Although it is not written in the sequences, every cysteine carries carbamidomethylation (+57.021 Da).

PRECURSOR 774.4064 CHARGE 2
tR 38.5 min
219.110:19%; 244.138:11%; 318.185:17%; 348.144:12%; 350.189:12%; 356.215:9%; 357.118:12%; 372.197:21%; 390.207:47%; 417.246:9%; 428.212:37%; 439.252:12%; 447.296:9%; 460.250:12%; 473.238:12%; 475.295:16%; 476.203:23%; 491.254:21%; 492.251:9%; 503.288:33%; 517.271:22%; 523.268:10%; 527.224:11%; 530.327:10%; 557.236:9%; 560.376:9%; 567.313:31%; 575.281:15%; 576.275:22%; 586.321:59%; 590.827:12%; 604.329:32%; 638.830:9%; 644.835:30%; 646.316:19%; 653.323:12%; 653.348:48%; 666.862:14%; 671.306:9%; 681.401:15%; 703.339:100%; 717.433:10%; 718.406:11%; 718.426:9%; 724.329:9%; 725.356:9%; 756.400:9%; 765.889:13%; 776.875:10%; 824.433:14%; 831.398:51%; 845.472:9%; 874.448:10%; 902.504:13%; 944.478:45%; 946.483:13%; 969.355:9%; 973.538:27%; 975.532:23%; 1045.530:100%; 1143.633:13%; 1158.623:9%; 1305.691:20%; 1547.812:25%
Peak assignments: 372.197 b3-H2O, 390.207 b3, 428.212 int. LQGE, 460.250 y5, 475.295 a4, 503.288 b4, 517.271 y6, 523.268 y11++, 586.321 b5-H2O, 604.329 b5, 644.835 y13-NH3++, 646.316 y7, 653.348 y13++, 703.339 y8, 765.889 p-NH3++, 831.398 y9, 845.472 b7, 902.504 b8, 944.478 y10, 1045.530 y11, 1158.623 y12, 1305.691 y13, 1547.812 p
Peptide candidates:
- EIFLTLQGEGGQAGK - confident
Elemental formula: C68H110N18O23
Calculated mass: 1546.7991 Da
Precursor error: -0.6 ppm
Intensity explained: 59%
Bond coverage: 9 of 14
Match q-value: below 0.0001
Species: Caulobacter vibrioides
Measured neutral mass: 1546.798 Da
Stretches of unproven order: E1-I2, G11-K15

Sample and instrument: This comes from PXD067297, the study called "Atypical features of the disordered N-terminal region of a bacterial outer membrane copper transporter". Origin (species): Caulobacter vibrioides NA1000. Experimental condition: strain: NA1000; medium: PYE. Protease: trypsin. The instrument was timsTOF Pro.